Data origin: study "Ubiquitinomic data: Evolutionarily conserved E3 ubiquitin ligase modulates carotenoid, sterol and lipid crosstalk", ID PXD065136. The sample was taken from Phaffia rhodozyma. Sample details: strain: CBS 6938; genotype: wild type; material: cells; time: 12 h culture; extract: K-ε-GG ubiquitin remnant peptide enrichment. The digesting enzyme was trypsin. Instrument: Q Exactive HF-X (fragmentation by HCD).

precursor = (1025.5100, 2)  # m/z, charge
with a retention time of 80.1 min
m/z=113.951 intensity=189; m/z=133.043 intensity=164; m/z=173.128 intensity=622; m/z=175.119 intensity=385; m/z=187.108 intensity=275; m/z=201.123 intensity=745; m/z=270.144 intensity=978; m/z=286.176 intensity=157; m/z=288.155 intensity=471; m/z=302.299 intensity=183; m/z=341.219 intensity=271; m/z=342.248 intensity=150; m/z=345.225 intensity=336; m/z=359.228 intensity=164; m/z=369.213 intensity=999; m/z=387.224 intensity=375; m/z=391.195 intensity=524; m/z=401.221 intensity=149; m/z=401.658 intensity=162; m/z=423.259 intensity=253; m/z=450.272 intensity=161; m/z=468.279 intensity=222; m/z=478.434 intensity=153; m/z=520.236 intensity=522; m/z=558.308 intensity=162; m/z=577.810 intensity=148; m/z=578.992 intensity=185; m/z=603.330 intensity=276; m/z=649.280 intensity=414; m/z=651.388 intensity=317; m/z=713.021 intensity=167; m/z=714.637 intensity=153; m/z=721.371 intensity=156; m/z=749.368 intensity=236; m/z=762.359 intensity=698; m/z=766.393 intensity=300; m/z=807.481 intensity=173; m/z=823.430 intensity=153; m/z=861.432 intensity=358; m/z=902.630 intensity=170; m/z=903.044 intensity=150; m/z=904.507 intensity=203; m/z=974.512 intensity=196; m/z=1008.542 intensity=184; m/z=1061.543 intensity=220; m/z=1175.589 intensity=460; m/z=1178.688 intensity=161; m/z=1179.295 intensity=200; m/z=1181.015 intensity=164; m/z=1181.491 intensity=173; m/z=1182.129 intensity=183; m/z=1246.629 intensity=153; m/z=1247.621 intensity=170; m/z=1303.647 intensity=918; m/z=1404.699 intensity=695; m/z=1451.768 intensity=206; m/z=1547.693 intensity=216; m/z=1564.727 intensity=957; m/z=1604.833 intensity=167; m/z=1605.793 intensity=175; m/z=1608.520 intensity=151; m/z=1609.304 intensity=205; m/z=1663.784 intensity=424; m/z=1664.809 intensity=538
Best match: TVSVVC[+57.0215]TGANSLVLEESER
Confidence: confident
Not ruled out: nothing close
Mods: carbamidomethylation on C6 | Mass error: +0.3 ppm | Backbone bonds with an ion: 16 of 18 | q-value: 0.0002 | Protein match: T-complex protein 1 subunit delta (A0A0F7SVP9) | Residues: 376-394 | Organism: Phaffia rhodozyma | Precursor neutral mass: 2049.005 Da | Residues whose order the peaks leave open: T1-V2, S17-E18
Annotation:
133.04,imm. C(cam)
173.13,a2
175.12,y1
187.11,int. VS
201.12,b2
270.14,b3-H2O
286.18,int. VSV
288.16,b3
359.23,a4
369.21,b4-H2O
387.22,b4
391.20,y3
468.28,b5-H2O
520.24,y4
649.28,y5
762.36,y6
861.43,y7
974.51,y8
1061.54,y9
1175.59,y10
1246.63,y11
1303.65,y12
1404.70,y13
1547.69,y14-NH3
1564.73,y14
1663.78,y15